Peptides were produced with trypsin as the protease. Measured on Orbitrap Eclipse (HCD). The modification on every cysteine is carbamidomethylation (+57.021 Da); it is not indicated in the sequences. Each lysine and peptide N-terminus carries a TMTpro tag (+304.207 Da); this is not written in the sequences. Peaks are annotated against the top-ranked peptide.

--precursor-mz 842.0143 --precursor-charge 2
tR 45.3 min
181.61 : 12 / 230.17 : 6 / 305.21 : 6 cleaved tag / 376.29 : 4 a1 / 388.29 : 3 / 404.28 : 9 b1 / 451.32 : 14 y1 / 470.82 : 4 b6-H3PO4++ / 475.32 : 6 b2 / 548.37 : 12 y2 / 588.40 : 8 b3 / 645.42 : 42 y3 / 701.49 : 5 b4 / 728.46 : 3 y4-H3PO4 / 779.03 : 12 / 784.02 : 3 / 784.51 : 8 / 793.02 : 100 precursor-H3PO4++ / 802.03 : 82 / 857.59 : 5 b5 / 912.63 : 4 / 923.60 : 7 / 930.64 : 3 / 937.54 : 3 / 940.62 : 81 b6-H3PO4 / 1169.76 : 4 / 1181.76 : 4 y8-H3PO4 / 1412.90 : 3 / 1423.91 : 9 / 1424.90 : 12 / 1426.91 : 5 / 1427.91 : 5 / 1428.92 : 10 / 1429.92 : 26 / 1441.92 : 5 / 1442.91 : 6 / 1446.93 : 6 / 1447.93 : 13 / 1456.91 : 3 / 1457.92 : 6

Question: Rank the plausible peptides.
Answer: VAIIRT(+79.97)PPK (99%)

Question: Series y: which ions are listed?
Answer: y1, y2 and y3.

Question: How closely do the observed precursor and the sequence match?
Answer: Error 0.0 ppm vs. calculated m/z 842.0143.

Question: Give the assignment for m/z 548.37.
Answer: The peak at m/z 548.37 belongs to y2, i.e. the last 2 residues (PK), charge 1+.

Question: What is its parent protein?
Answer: Microtubule-associated protein 2 (MAP2, P11137), residues 1644 to 1652.